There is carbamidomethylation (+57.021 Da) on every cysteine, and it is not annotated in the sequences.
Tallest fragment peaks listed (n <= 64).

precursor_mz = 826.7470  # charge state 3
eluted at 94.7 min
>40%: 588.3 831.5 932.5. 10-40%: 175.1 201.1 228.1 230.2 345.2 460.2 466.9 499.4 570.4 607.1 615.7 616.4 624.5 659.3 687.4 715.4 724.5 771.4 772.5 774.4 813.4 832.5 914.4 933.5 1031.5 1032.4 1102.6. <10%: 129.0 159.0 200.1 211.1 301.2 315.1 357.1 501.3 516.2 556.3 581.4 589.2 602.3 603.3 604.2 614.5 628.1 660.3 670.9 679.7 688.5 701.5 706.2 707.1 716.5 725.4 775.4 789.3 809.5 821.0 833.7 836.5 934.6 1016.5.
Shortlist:
1. INSSNSWGTSITQAVTGSVQDAVR (99%)
PTMs: none; Chemical formula: C103H168N32O39; Calculated mass: 2477.2146 Da; Explained intensity: 71%; Bonds covered: 15 of 23; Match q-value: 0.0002; Residues the ladder does not order: I1-N2, S4-N5, G8-Q13, A22-V23
Fragment ions: 175.1 [y1], 345.2 [y3], 460.2 [y4], 588.3 [y5], 687.4 [y6], 774.4 [y7], 831.5 [y8], 932.5 [y9], 466.9 [y9++], 1031.5 [y10], 1102.6 [y11], 228.1 [b2], 315.1 [b3], 516.2 [b5], 603.3 [b6], 789.3 [b7], 724.5 [b14++], 570.4 [y5-H2O], 813.4 [y8-H2O], 914.4 [y9-H2O], 836.5 [y17-H2O++], 211.1 [b2-NH3], 771.4 [b7-H2O], 1016.5 [b10-H2O], 715.4 [b14-H2O++], 200.1 [a2], 615.7 [y12++ or b12-H2O++], 821.0 [p-H2O+++], 159.0 [imm W], 589.2 [y5 M+1], 688.5 [y6 M+1], 775.4 [y7 M+1], 832.5 [y8 M+1], 933.5 [y9 M+1], 1032.4 [y10 M+1]

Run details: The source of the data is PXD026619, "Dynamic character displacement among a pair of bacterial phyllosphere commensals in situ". Species in the dataset: Rhizobium sp. Leaf68 and Sphingomonas sp. Leaf257. Peptides were generated by digestion with trypsin. Setup: Orbitrap Fusion, HCD. Fragment masses are of low resolution, good to about 0.5 m/z.